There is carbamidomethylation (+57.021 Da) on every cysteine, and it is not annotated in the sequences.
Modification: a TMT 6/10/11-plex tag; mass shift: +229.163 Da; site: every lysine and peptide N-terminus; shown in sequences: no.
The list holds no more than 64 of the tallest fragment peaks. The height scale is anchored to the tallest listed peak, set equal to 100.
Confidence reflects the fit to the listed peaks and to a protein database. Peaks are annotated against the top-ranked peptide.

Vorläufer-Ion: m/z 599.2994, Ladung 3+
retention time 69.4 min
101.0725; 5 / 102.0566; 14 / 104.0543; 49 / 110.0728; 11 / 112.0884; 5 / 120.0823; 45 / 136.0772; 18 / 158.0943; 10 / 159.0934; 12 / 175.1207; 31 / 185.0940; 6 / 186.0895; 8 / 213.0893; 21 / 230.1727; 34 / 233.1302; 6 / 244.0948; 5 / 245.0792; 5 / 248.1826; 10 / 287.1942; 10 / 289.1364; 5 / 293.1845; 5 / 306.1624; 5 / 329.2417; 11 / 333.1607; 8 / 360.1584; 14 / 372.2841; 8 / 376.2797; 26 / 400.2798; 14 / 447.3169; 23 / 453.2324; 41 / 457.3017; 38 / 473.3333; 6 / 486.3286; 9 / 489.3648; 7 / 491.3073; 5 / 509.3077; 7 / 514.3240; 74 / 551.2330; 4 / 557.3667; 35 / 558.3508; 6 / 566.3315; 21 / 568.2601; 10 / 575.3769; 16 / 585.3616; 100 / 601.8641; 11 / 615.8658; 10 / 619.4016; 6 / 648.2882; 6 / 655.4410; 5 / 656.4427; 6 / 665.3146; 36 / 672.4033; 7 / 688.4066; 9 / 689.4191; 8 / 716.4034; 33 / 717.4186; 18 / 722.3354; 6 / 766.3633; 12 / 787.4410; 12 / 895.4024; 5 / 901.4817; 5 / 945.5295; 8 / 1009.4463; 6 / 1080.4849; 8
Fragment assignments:
  175.1207 y1+ +R
  306.1624 y2+ +M
  453.2324 y3+ +F
  568.2601 y4+ +D
  665.3146 y5+ +P
  333.1607 y5++
  766.3633 y6+ +T
  895.4024 y7+ +E
  1009.4463 y8+ +N
  1080.4849 y9+ +A
  287.1942 b1+ +G
  400.2798 b2+ +L
  514.3240 b3+ +N
  585.3616 b4+ +A
  716.4034 b5+ +M
  787.4410 b6+ +A
  901.4817 b7+ +N
  158.0943 y1-NH3+
  289.1364 y2-NH3+
  551.2330 y4-NH3+
  648.2882 y5-NH3+
  372.2841 a2+
  486.3286 a3+
  557.3667 a4+
  688.4066 a5+
  185.0940 int PD-CO
  186.0895 int NA
  213.0893 int PD
  244.0948 int NE
  360.1584 int PDF
  102.0566 imm(E)
  104.0543 imm(M)
  112.0884 imm(R-NH3)
  120.0823 imm(F)
  230.1727 tag ion
First choice: GLNAMANETPDFMR
Certainty: confident
Other candidates: nothing close
Mods: only the fixed ones
Intensity explained: 68%
Cleavages seen: 13 of 13
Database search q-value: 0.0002
Measured neutral mass: 1794.876 Da
Stretches of unproven order: none

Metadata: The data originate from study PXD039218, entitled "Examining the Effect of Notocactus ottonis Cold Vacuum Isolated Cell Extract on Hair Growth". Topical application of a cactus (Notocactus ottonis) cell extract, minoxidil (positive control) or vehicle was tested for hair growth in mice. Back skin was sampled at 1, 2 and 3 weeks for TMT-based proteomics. The sample: organism: Mus musculus; material: skin; treatment: vehicle (propylene glycol, ethanol, water); time: 1 week; fraction: 4. The digestion used trypsin. The fragmentation method was HCD, and the measurements were made on Q Exactive.